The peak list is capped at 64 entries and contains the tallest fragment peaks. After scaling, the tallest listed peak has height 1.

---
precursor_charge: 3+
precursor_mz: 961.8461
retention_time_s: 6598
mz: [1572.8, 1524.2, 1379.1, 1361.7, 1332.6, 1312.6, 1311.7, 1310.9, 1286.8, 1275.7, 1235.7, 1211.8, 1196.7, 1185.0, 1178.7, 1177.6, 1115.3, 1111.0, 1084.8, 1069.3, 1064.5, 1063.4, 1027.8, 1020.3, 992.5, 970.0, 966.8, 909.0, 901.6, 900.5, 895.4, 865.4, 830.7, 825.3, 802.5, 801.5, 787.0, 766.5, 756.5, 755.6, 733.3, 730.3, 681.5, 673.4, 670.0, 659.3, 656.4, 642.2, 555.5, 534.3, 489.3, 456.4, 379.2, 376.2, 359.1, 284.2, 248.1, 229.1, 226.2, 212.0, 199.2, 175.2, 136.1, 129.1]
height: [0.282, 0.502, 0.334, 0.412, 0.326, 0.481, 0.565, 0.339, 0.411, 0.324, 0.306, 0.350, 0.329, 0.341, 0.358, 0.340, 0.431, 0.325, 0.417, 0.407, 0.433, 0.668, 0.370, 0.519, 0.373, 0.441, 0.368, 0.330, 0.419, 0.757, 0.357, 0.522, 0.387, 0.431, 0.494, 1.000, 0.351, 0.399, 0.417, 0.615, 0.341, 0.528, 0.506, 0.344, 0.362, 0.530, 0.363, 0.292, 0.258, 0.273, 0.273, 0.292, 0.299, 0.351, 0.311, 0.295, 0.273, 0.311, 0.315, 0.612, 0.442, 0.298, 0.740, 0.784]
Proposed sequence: LIGFGPAVLDNVDPNPSNYVAAGIIQTK, probability 99%
Modifications: none | Bond coverage: 15 of 27 | Residues whose order the peaks leave open: L1-G3, F4-A7, L9-V12, P14-N15, P16-S17, G23-I24, T27-K28
Fragment matches: 129.1: y1-H2O, 136.1: Imm-Y, 199.2: a2, 248.1: y2, 284.2: b3, 376.2: y3, 489.3: y4, 642.2: y6-NH3, 656.4: b7, 659.3: y6, 681.5: y13(2+), 730.3: y7, 755.6: b8, 787.0: y15(2+), 801.5: y8, 802.5: y8+i, 900.5: y9, 901.6: y9+i, 992.5: b19(2+), 1063.4: y10, 1064.5: y10+i, 1177.6: y11, 1196.7: b12, 1311.7: b13, 1312.6: b13+i, 1361.7: y13, 1572.8: y15

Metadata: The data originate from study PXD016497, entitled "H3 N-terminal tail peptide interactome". Sample species: Xenopus laevis. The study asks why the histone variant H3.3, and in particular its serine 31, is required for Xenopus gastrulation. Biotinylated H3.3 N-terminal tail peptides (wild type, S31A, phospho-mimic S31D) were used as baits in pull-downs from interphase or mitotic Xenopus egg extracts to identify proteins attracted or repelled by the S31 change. The digesting enzyme was trypsin. Note that the data were acquired on Orbitrap Fusion with HCD fragmentation. MS2 resolution: low (0.5 m/z tolerance).